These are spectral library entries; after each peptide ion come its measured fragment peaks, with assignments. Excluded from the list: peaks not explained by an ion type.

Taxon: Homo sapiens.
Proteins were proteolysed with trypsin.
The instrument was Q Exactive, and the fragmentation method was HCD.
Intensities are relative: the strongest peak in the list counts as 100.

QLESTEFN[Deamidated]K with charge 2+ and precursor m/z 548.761
84.045	38	imm E-H2O
84.081	27	imm K-NH3
86.097	36	imm L/I
101.071	16	a1
102.055	73	imm E
120.081	17	imm F
129.102	57	y1-H2O
130.086	24	y1-NH3
147.113	51	y1
171.076	11	internal ST-H2O
189.087	7	internal ST
199.071	9	internal ES-H2O
214.154	40	a2
217.082	5	internal ES
224.139	23	b2-H2O
225.123	39	b2-NH3
231.097	10	internal TE
242.149	13	b2
244.128	7	y2-H2O
262.139	34	y2
353.181	8	b3-H2O
354.165	14	b3-NH3
371.193	7	b3
391.196	5	y3-H2O
409.208	32	y3
520.235	7	y4-H2O
538.247	12	y4
539.756	100	p-H2O^2+
639.298	18	y5
670.304	13	b6-H2O
726.329	40	y6
817.371	6	b7-H2O
837.358	15	y7-H2O
855.372	36	y7
932.392	12	b8-H2O
968.454	4	y8
Certainty: very high, 99%

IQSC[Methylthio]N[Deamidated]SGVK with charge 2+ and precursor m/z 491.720
72.082	2	imm V
84.045	1	imm Q-NH3
84.081	1	imm K-NH3
86.097	100	imm L/I
101.071	2	imm Q
129.102	3	y1-H2O
130.086	2	y1-NH3
147.113	6	y1
214.155	1	a2
216.098	1	internal QS
225.123	9	b2-NH3
242.149	11	b2
303.202	3	y3
390.234	16	y4
426.172	8	y8-H2O^2+
505.261	8	y5
654.256	3	y6
723.284	1	y7-H2O
741.289	20	y7
851.343	1	y8-H2O
852.322	5	y8-NH3
869.340	2	y8
Certainty: very high, 99%